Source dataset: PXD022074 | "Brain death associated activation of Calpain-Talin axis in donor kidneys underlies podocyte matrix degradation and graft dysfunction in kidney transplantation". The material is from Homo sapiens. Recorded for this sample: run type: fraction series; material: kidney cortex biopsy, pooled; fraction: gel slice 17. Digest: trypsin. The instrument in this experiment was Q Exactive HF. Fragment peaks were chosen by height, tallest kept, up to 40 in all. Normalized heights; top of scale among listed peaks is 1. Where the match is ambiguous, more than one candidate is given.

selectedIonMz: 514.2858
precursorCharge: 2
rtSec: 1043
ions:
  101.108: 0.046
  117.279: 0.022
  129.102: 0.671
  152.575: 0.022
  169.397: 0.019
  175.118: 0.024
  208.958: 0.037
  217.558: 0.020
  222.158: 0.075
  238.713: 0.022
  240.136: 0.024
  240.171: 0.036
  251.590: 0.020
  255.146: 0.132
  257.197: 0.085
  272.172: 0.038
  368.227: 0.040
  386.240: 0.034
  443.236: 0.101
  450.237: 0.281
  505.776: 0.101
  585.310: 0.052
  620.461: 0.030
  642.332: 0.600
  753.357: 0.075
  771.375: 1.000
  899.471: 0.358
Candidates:
1. KKEGAAGNPR (almost certain)
Modified residues: none
Formula: C42H74N16O14
Theoretical neutral mass: 1026.5570 Da
Error: +0.0 ppm
Matched intensity: 76%
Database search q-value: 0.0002
Taxon: Homo sapiens
Labelled peaks: {"y1+ +R": 175.118, "y2+ +P": 272.172, "y4+ +GN": 443.236, "y6+ +AA": 585.310, "y7+ +G": 642.332, "y8+ +E": 771.375, "y9+ +K": 899.471, "y9++": 450.237, "b2+ +KK": 257.197, "b3+ +E": 386.240, "y2-NH3+": 255.146, "y8-H2O+": 753.357, "b2-NH3+": 240.171, "b3-H2O+": 368.227, "a1+": 101.108, "prec-NH3++": 505.776}